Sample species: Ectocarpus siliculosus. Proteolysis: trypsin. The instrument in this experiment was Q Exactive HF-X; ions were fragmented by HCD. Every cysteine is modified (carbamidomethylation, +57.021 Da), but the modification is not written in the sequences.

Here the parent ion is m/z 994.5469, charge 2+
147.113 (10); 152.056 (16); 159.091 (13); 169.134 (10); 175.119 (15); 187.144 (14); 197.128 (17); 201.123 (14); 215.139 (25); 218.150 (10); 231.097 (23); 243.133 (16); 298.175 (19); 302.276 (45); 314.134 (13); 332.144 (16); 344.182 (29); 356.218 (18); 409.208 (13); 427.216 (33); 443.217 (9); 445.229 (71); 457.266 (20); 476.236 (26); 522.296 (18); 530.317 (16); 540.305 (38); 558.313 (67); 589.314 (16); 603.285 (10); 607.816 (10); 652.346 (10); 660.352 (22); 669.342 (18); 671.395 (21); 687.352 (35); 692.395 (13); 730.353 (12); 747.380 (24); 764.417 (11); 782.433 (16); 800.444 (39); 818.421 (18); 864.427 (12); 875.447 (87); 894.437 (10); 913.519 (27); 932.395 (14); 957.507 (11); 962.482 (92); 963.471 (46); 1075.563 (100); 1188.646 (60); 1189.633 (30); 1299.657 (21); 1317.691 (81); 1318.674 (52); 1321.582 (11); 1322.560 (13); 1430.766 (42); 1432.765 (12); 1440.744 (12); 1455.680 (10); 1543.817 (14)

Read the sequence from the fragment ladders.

The 2+ precursor ion, m/z 994.5469, has neutral mass 1987.079 Da.

y series, reading in from the C-terminus, initial value water plus a proton (19.018):
y1 147.113: +128.095 = K
y2 218.150: +71.037 = A
y4 476.236: +258.086 = tentatively E + E
y5 589.314: +113.078 = L/I
y6 660.352: +71.038 = A
y7 747.380: +87.028 = S
y8 818.421: +71.041 = A
y9 875.447: +57.026 = G
y10 962.482: +87.035 = S
y11 1075.563: +113.081 = L/I
y12 1188.646: +113.083 = L/I
y13 1317.691: +129.045 = E
y14 1430.766: +113.075 = L/I
End of the y ladder to MH+: 557.32 = a gap of unknown composition

Start at 1.007 (a proton) and follow the b series from the N-terminus:
b2 215.139: +214.132 = a gap consistent with L/I + T
b4 445.229: +230.090 = a gap consistent with E + T, or M + V
b5 558.313: +113.084 = L/I
b6 671.395: +113.082 = L/I
b7 800.444: +129.049 = E
b8 913.519: +113.075 = L/I

These steps get as far as <214.132><230.090>LLELLSGASAL<258.086>AK, leaving the gaps open. I and L are not distinguished.

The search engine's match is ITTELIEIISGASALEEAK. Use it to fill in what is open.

- IT: calculated 214.132, observed 214.132
- TE: calculated 230.090, observed 230.090
- EE: calculated 258.085, observed 258.086
Total: 1987.073 Da calculated, 1987.079 Da from the precursor.

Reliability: 99%
Marked peaks: 147.113: y1, 187.144: a2, 197.128: b2-H2O, 201.123: y2-NH3, 215.139: b2, 218.150: y2, 231.097: int(TE), 243.133: int(EL), 298.175: b3-H2O, 314.134: int(TTE-H2O), 332.144: int(TTE), 344.182: int(TEL), 356.218: int(ELI), 427.216: b4-H2O, 443.217: int(ALEE), 445.229: b4, 457.266: int(TELI), 476.236: y4, 530.317: a5, 540.305: b5-H2O, 558.313: b5, 589.314: y5, 660.352: y6, 671.395: b6, 730.353: y7-NH3, 747.380: y7, 782.433: b7-H2O, 800.444: b7, 818.421: y8, 875.447: y9, 913.519: b8, 962.482: y10, 1075.563: y11, 1188.646: y12, 1299.657: y13-H2O, 1317.691: y13, 1430.766: y14